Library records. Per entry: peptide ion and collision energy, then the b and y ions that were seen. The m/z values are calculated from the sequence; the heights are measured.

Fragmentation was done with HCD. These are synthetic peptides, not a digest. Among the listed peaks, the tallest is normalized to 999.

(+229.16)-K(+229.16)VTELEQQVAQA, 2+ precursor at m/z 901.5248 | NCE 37
m/z 218.114, abundance 60, label y2+
m/z 289.151, abundance 30, label y3+
m/z 579.860, abundance 739, label b6++
m/z 587.428, abundance 210, label b1+
m/z 643.890, abundance 999, label b7++
m/z 686.497, abundance 80, label b2+
m/z 707.919, abundance 809, label b8++
m/z 757.453, abundance 110, label b9++
m/z 787.544, abundance 70, label b3+
m/z 792.972, abundance 30, label b10++
m/z 916.587, abundance 210, label b4+
m/z 1029.671, abundance 130, label b5+
m/z 1158.714, abundance 240, label b6+
m/z 1286.772, abundance 100, label b7+
m/z 1414.831, abundance 40, label b8+

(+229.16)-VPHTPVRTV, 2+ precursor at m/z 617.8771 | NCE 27
m/z 329.239, abundance 999, label b1+
m/z 426.291, abundance 10, label b2+
m/z 430.763, abundance 10, label b6++
m/z 453.761, abundance 110, label y8++
m/z 508.814, abundance 120, label b7++
m/z 559.338, abundance 50, label b8++
m/z 563.350, abundance 20, label b3+
m/z 571.356, abundance 50, label y5+
m/z 664.398, abundance 40, label b4+
m/z 672.404, abundance 30, label y6+
m/z 809.463, abundance 10, label y7+
m/z 860.519, abundance 10, label b6+
m/z 906.516, abundance 749, label y8+

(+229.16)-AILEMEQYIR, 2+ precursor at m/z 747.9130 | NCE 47
m/z 175.119, abundance 699, label y1+
m/z 288.203, abundance 170, label y2+
m/z 301.207, abundance 909, label b1+
m/z 414.291, abundance 619, label b2+
m/z 451.266, abundance 80, label y3+
m/z 527.375, abundance 450, label b3+
m/z 579.325, abundance 200, label y4+
m/z 656.418, abundance 999, label b4+
m/z 708.367, abundance 40, label y5+
m/z 787.459, abundance 310, label b5+
m/z 839.408, abundance 140, label y6+
m/z 916.501, abundance 230, label b6+
m/z 968.451, abundance 50, label y7+
m/z 1044.560, abundance 60, label b7+
m/z 1081.535, abundance 70, label y8+
m/z 1194.619, abundance 40, label y9+

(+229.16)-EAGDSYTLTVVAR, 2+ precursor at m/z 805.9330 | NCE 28
m/z 175.119, abundance 310, label y1+
m/z 246.156, abundance 60, label y2+
m/z 345.224, abundance 50, label y3+
m/z 359.213, abundance 460, label b1+
m/z 430.250, abundance 250, label b2+
m/z 444.293, abundance 50, label y4+
m/z 487.271, abundance 60, label b3+
m/z 602.298, abundance 999, label b4+
m/z 689.330, abundance 90, label b5+
m/z 759.472, abundance 60, label y7+
m/z 852.394, abundance 110, label b6+
m/z 953.441, abundance 140, label b7+
m/z 1009.568, abundance 929, label y9+
m/z 1066.525, abundance 110, label b8+
m/z 1124.595, abundance 80, label y10+
m/z 1167.573, abundance 100, label b9+
m/z 1181.616, abundance 250, label y11+
m/z 1252.653, abundance 400, label y12+
m/z 1266.641, abundance 130, label b10+
m/z 1365.710, abundance 120, label b11+
m/z 1436.747, abundance 140, label b12+

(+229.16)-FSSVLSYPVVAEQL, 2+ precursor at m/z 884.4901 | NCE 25
m/z 132.102, abundance 20, label y1+
m/z 260.160, abundance 340, label y2+
m/z 377.239, abundance 10, label b1+
m/z 389.203, abundance 110, label y3+
m/z 460.240, abundance 130, label y4+
m/z 551.303, abundance 20, label b3+
m/z 559.309, abundance 130, label y5+
m/z 650.371, abundance 120, label b4+
m/z 755.430, abundance 380, label y7+
m/z 763.455, abundance 260, label b5+
m/z 850.487, abundance 350, label b6+
m/z 918.493, abundance 70, label y8+
m/z 1013.551, abundance 999, label b7+
m/z 1110.603, abundance 20, label b8+
m/z 1209.672, abundance 390, label b9+
m/z 1308.740, abundance 320, label b10+
m/z 1379.777, abundance 190, label b11+
m/z 1508.820, abundance 210, label b12+

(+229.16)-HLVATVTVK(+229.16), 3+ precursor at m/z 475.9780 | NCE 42
m/z 184.118, abundance 30, label b1++
m/z 240.660, abundance 100, label b2++
m/z 290.194, abundance 130, label b3++
m/z 325.713, abundance 70, label b4++
m/z 367.229, abundance 999, label b1+
m/z 376.276, abundance 699, label y1+
m/z 475.344, abundance 290, label y2+
m/z 480.313, abundance 729, label b2+
m/z 576.392, abundance 380, label y3+
m/z 579.382, abundance 270, label b3+
m/z 650.419, abundance 150, label b4+
m/z 675.460, abundance 50, label y4+
m/z 751.466, abundance 40, label b5+
m/z 776.508, abundance 20, label y5+

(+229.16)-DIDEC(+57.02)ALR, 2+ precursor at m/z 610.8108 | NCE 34
m/z 175.119, abundance 999, label y1+
m/z 288.203, abundance 70, label y2+
m/z 345.197, abundance 500, label b1+
m/z 359.240, abundance 70, label y3+
m/z 458.281, abundance 110, label b2+
m/z 519.271, abundance 340, label y4+
m/z 573.308, abundance 849, label b3+
m/z 648.313, abundance 669, label y5+
m/z 702.351, abundance 210, label b4+
m/z 763.340, abundance 80, label y6+
m/z 862.381, abundance 130, label b5+
m/z 876.424, abundance 170, label y7+
m/z 933.419, abundance 280, label b6+
m/z 1046.503, abundance 110, label b7+

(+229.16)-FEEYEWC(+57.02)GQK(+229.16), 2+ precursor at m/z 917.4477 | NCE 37
m/z 376.276, abundance 689, label y1+
m/z 377.239, abundance 480, label b1+
m/z 504.334, abundance 170, label y2+
m/z 506.281, abundance 639, label b2+
m/z 561.356, abundance 559, label y3+
m/z 635.324, abundance 939, label b3+
m/z 721.386, abundance 619, label y4+
m/z 798.387, abundance 519, label b4+
m/z 907.466, abundance 480, label y5+
m/z 927.430, abundance 999, label b5+
m/z 1036.508, abundance 210, label y6+
m/z 1113.509, abundance 230, label b6+
m/z 1199.572, abundance 180, label y7+
m/z 1273.540, abundance 110, label b7+
m/z 1328.614, abundance 100, label y8+
m/z 1330.561, abundance 100, label b8+
m/z 1457.657, abundance 100, label y9+
m/z 1458.620, abundance 150, label b9+

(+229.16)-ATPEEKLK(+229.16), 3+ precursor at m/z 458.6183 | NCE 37
m/z 301.207, abundance 110, label b1+
m/z 309.231, abundance 80, label y3++
m/z 373.752, abundance 30, label y4++
m/z 376.276, abundance 839, label y1+
m/z 402.255, abundance 609, label b2+
m/z 486.800, abundance 40, label y6++
m/z 489.360, abundance 999, label y2+
m/z 499.790, abundance 70, label b7++
m/z 617.455, abundance 130, label y3+
m/z 628.350, abundance 420, label b4+
m/z 746.497, abundance 50, label y4+
m/z 757.393, abundance 240, label b5+
m/z 885.488, abundance 20, label b6+

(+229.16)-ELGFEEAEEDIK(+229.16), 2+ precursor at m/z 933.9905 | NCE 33
m/z 359.213, abundance 130, label b1+
m/z 376.276, abundance 110, label y1+
m/z 472.297, abundance 60, label b2+
m/z 489.360, abundance 220, label y2+
m/z 529.318, abundance 40, label b3+
m/z 604.387, abundance 40, label y3+
m/z 676.387, abundance 30, label b4+
m/z 733.429, abundance 30, label y4+
m/z 805.429, abundance 50, label b5+
m/z 862.472, abundance 20, label y5+
m/z 933.509, abundance 100, label y6+
m/z 934.472, abundance 999, label b6+
m/z 1005.509, abundance 20, label b7+
m/z 1062.552, abundance 20, label y7+
m/z 1134.552, abundance 20, label b8+
m/z 1191.594, abundance 20, label y8+
m/z 1263.594, abundance 10, label b9+
m/z 1378.621, abundance 60, label b10+
m/z 1395.684, abundance 20, label y10+
m/z 1508.768, abundance 10, label y11+